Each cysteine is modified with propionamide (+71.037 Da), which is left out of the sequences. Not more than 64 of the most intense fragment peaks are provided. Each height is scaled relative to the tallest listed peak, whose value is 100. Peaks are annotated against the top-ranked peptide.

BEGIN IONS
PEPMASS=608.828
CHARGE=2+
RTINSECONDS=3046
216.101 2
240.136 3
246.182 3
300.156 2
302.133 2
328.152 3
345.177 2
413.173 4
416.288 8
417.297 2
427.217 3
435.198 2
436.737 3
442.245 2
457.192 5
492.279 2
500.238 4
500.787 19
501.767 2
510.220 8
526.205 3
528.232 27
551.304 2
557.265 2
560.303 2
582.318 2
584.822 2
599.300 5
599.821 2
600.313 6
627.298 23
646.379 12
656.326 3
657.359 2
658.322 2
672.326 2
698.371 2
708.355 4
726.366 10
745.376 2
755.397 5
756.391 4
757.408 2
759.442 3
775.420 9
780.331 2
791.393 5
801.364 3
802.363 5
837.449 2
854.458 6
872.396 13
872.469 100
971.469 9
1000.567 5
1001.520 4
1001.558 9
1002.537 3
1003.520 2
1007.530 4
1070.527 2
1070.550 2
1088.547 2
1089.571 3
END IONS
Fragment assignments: [(872.47, "y8"), (528.23, "internal-PETEA"), (627.30, "internal-PETEAV"), (500.79, "y9(2+)"), (872.40, "b8"), (646.38, "y6"), (971.47, "b9"), (775.42, "y7"), (416.29, "y4"), (600.31, "precursor-17(2+)"), (854.46, "y8-18"), (1000.57, "y9"), (457.19, "internal-PETE"), (801.36, "b7"), (328.15, "b3-17"), (436.74, "y8(2+)"), (246.18, "y2"), (1070.53, "b10"), (599.82, "precursor-18(2+)"), (672.33, "b6"), (300.16, "internal-EAV"), (345.18, "b3"), (302.13, "internal-TEA"), (757.41, "y7-18"), (492.28, "y9-17(2+)")]
Sequence: SEKPETEAVVK [99%]
Calculated mass: 1215.6347 Da | Share of listed intensity explained: 68% | Backbone bonds with an ion: 9 of 10 | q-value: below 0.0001 | Protein: Spectrin beta chain, non-erythrocytic 1 (SPTBN1, Q01082) | Protein positions: 1342-1352 | Protein's organism: Homo sapiens | Measured neutral mass: 1215.641 Da | Peptide ends: one end was not made by the enzyme

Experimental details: Source species: Homo sapiens. Recorded for this sample: material: cerebral cortex; clinical group: Alzheimer disease; extract: sarkosyl-insoluble fraction. Proteolysis was carried out with trypsin. Spectra from timsTOF Pro.